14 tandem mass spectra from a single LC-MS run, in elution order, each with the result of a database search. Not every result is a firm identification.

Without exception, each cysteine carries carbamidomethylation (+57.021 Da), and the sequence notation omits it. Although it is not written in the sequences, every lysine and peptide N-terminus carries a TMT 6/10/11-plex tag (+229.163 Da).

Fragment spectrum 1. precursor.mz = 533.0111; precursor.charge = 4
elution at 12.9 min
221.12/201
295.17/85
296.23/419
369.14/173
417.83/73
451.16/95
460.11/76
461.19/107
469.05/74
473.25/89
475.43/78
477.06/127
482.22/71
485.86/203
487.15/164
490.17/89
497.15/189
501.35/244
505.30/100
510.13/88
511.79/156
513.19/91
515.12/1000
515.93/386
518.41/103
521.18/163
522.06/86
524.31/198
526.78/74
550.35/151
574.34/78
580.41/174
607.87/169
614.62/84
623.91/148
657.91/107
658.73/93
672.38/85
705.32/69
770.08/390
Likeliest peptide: RQNGTEDESYEYRPR - 0.99
Modifications: only the fixed ones
Explained intensity: 34%
Taxon: Homo sapiens
Fragment assignments: 296.23 is y4^2; 482.22 is y11^3; 485.86 is y7^2; 501.35 is y12^3; 550.35 is y8^2; 574.34 is y4-17; 580.41 is b8^2; 607.87 is y9^2; 623.91 is b9^2; 672.38 is y10^2; 705.32 is b10^2; 770.08 is b11^2

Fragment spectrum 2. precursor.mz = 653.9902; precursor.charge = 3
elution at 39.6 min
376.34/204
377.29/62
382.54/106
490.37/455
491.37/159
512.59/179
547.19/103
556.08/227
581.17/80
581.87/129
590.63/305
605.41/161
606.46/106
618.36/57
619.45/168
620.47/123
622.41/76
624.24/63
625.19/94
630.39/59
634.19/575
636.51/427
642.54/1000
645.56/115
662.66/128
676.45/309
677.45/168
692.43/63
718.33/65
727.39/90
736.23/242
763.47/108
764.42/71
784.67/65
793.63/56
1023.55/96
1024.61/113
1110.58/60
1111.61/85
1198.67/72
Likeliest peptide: EFVSSDESSSGENK - 0.99
Modifications: only the fixed ones
Explained intensity: 55%
Taxon: Homo sapiens
Fragment assignments: 376.34 is y1; 377.29 is y1+i; 382.54 is y5^2; 490.37 is y2; 491.37 is y2+i; 512.59 is b7^2; 556.08 is b8^2; 605.41 is b3; 619.45 is y3; 642.54 is b10^2; 676.45 is y4; 677.45 is y4+i; 692.43 is b4; 736.23 is b12^2; 763.47 is y5; 1023.55 is b7; 1110.58 is b8

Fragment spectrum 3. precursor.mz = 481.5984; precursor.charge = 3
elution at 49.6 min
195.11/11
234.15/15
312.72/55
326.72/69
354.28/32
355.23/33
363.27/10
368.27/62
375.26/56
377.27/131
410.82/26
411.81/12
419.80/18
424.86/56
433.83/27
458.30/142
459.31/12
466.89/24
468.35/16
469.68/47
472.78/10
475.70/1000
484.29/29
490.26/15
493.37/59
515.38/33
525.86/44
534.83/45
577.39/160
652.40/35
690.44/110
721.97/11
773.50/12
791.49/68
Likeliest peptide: LDGHTISDLSR - 0.99
Modifications: only the fixed ones
Explained intensity: 83%
Taxon: Homo sapiens
Fragment assignments: 326.72 is b4^2; 375.26 is y3; 377.27 is b5^2; 424.86 is b6-18^2; 433.83 is b6^2; 458.30 is b2; 459.31 is b2+i; 475.70 is p-18^3; 484.29 is y9-18^2; 493.37 is y9^2; 515.38 is b3; 525.86 is b8-18^2; 534.83 is b8^2; 577.39 is y5; 652.40 is b4; 690.44 is y6; 791.49 is y7

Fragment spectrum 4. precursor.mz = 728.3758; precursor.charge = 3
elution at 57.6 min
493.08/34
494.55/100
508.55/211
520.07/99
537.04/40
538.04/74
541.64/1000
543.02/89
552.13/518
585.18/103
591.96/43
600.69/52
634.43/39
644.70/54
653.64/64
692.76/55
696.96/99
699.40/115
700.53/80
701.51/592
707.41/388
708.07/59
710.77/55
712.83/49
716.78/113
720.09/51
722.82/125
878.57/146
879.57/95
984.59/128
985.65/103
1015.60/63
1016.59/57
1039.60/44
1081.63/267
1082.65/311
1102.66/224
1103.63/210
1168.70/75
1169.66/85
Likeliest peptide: AM[Oxidation]VSPFHSPPSTPSSPGVR - 0.90
Modifications: oxidation on M2
Explained intensity: 52%
Taxon: Homo sapiens
Fragment assignments: 493.08 is y10^2; 508.55 is b7^2; 541.64 is y11^2; 552.13 is b8^2; 585.18 is y12^2; 634.43 is b4; 653.64 is y13^2; 699.40 is y7; 722.82 is p-18^3; 878.57 is b6; 879.57 is b6+i; 984.59 is y10; 1015.60 is b7; 1081.63 is y11; 1102.66 is b8; 1168.70 is y12

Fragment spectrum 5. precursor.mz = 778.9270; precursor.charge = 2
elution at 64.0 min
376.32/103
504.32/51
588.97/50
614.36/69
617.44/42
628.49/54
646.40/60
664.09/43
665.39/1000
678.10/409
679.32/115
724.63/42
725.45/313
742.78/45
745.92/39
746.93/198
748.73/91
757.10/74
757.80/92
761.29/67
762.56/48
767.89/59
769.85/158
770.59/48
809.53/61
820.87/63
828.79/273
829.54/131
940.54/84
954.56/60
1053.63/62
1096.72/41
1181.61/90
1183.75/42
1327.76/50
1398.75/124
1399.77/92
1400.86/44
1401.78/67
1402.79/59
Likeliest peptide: GSSGGAYMLQK - 0.99
Modifications: only the fixed ones
Explained intensity: 20%
Taxon: Homo sapiens
Fragment assignments: 376.32 is y1; 504.32 is y2; 617.44 is y3; 628.49 is b6-18; 646.40 is b6; 748.73 is y4; 769.85 is p-18^2; 809.53 is b7; 940.54 is b8; 1053.63 is b9; 1096.72 is y8; 1181.61 is b10; 1183.75 is y9

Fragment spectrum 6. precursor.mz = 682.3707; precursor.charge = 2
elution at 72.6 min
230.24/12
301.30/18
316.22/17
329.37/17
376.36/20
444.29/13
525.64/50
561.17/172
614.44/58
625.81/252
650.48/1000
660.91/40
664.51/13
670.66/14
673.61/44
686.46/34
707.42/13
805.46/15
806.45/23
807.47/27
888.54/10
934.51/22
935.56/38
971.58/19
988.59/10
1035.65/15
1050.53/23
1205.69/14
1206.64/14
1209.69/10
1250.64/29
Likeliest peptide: VM[Oxidation]SDYFK - 0.90
Modifications: oxidation on M2
Explained intensity: 54%
Taxon: Homo sapiens
Fragment assignments: 376.36 is y1; 650.48 is a4; 673.61 is p-18^2; 686.46 is y3; 988.59 is b6

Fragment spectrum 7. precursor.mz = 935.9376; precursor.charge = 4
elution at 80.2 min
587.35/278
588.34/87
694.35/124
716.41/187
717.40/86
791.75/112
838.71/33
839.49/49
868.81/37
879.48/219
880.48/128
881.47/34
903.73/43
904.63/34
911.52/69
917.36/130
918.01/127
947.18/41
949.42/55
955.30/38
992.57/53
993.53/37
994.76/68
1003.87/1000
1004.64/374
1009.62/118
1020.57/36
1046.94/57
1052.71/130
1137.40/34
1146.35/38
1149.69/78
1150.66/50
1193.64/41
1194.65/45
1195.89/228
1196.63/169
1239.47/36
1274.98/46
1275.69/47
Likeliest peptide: SNDSGIQQSSDDGRESLPSTVSANSLYEPEGER - 0.90
Modifications: only the fixed ones
Explained intensity: 53%
Taxon: Homo sapiens
Fragment assignments: 587.35 is y5; 588.34 is y5+i; 716.41 is y6; 717.40 is y6+i; 868.81 is y16^2; 879.48 is y7; 880.48 is y7+i; 947.18 is b16^2; 992.57 is y8; 993.53 is y8+i; 1003.87 is b17^2; 1193.64 is y10; 1195.89 is b21^2

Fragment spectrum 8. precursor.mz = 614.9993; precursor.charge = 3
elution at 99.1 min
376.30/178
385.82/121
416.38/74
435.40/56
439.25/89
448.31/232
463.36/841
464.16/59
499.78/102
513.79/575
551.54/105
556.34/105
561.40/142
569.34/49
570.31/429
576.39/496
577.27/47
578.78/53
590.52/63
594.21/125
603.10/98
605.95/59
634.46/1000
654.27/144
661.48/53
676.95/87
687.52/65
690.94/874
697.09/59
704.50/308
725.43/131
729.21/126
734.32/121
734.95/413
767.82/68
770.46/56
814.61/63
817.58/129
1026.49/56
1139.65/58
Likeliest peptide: DYHSYMLQISK - 0.99
Modifications: only the fixed ones
Explained intensity: 74%
Taxon: Homo sapiens
Fragment assignments: 376.30 is y1; 439.25 is b5-18^2; 448.31 is b5^2; 463.36 is y2; 513.79 is b6^2; 556.34 is y7^2; 561.40 is b7-18^2; 570.31 is b7^2; 576.39 is y3; 577.27 is y3+i; 634.46 is b8^2; 687.52 is y4-17; 690.94 is b9^2; 704.50 is y4; 725.43 is b10-18^2; 734.32 is b10^2; 817.58 is y5; 1026.49 is b6; 1139.65 is b7

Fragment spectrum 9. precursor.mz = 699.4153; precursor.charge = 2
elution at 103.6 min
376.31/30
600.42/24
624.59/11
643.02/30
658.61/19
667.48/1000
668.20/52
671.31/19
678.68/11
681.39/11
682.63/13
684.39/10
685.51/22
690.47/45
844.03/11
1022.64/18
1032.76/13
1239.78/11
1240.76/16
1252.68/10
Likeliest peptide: SFGQM[Oxidation]LLK - 0.60
Fragment assignments: 376.31 is y1; 690.47 is p-18^2; 1022.64 is b7

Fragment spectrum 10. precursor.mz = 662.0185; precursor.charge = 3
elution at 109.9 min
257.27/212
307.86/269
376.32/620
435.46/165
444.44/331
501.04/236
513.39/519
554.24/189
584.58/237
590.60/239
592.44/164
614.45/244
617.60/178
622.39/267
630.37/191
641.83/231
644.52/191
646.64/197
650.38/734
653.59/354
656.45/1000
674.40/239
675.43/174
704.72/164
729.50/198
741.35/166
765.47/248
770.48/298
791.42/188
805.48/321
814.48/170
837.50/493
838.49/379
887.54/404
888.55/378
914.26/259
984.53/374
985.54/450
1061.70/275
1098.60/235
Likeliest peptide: DSELYFLGTDTHK - 0.99
Modifications: only the fixed ones
Explained intensity: 35%
Taxon: Homo sapiens
Fragment assignments: 257.27 is y2^2; 307.86 is y3^2; 376.32 is y1; 435.46 is y6-18^2; 444.44 is y6^2; 501.04 is y7^2; 513.39 is y2; 614.45 is y3; 674.40 is b4; 729.50 is y4; 837.50 is b5; 887.54 is y6; 984.53 is b6

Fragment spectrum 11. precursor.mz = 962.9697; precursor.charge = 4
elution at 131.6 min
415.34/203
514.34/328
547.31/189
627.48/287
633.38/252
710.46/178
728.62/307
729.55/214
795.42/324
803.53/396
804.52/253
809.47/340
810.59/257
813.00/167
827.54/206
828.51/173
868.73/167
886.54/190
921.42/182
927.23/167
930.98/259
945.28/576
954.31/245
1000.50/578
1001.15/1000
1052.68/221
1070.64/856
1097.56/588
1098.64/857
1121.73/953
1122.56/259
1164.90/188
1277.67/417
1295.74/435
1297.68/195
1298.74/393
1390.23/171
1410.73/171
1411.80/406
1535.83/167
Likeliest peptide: IEEAPEATPQPSQPGPSSPISLSAEEENAEGEVSR - 0.60
Fragment assignments: 547.31 is y5; 1052.68 is b8-18; 1070.64 is b8; 1121.73 is y22^2; 1277.67 is y25^2; 1295.74 is b10; 1390.23 is y27^2

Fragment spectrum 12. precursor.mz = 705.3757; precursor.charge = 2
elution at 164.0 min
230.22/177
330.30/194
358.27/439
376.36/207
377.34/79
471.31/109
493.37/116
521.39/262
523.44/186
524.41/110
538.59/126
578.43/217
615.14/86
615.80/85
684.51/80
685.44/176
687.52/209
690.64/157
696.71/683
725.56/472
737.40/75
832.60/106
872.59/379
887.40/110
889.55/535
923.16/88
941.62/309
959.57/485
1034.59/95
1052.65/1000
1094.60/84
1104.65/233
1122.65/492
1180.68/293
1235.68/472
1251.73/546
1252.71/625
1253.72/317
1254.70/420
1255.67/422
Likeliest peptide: QYGFFSYLR - 0.99
Modifications: only the fixed ones
Explained intensity: 60%
Taxon: Homo sapiens
Fragment assignments: 330.30 is a1; 358.27 is b1; 493.37 is a2; 521.39 is b2; 578.43 is b3; 685.44 is y5; 696.71 is p-18^2; 725.56 is b4; 832.60 is y6; 872.59 is b5; 889.55 is y7; 941.62 is b6-18; 959.57 is b6; 1034.59 is y8-18; 1052.65 is y8; 1094.60 is a7; 1104.65 is b7-18; 1122.65 is b7; 1235.68 is b8

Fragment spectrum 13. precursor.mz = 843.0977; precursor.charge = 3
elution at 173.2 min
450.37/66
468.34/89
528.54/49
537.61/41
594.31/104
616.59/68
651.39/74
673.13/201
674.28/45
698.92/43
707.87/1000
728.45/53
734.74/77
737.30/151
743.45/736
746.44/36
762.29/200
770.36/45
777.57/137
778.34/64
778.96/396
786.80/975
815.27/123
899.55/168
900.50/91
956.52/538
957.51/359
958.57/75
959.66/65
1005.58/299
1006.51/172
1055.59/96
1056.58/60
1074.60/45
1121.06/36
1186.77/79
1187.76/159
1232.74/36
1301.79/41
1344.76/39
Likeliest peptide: LSMDTPMPELQVGPQEQELR - 0.90
Modifications: only the fixed ones
Explained intensity: 52%
Taxon: Homo sapiens
Fragment assignments: 450.37 is y7^2; 673.13 is b10^2; 737.30 is b11^2; 762.29 is y13^2; 777.57 is b5 or b12-18^2; 786.80 is b12^2; 815.27 is b13^2; 899.55 is y7; 900.50 is y7+i; 956.52 is y8; 957.51 is y8+i; 1005.58 is b7; 1006.51 is b7+i; 1055.59 is y9; 1056.58 is y9+i; 1074.60 is a8; 1344.76 is b10

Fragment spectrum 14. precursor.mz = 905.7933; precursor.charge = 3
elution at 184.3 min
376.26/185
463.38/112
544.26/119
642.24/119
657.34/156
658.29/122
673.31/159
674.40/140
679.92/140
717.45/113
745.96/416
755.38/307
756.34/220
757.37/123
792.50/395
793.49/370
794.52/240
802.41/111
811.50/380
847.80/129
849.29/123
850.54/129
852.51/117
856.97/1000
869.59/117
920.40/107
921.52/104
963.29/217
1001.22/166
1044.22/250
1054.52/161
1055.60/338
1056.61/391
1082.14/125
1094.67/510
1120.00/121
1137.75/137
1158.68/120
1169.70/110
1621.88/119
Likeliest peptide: ESPLGHFESYGGMPFFQAQK - 0.90
Modifications: only the fixed ones
Explained intensity: 26%
Taxon: Homo sapiens
Fragment assignments: 376.26 is y1; 642.24 is y9^2; 679.92 is b10-18^2; 717.45 is b11^2; 745.96 is b12^2; 802.41 is b13-18^2; 811.50 is b13^2; 850.54 is y5 or b6; 1094.67 is y7; 1621.88 is b13

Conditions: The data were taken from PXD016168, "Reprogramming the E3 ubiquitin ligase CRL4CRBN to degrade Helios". The sample comes from Homo sapiens. The sample: run type: fraction series; strain: Jurkat; material: cells; health: T-cell acute lymphoblastic leukemia cell line; time: 4 hours; tmt channels: vehicle (DMSO) x3, ALV1 1 µM, ALV2 1 µM; fraction: 14. Cleavage enzyme: trypsin. Fragment spectra were generated by CID and measured on Orbitrap Fusion Lumos. The fragment scans are low resolution (about ±0.5 m/z).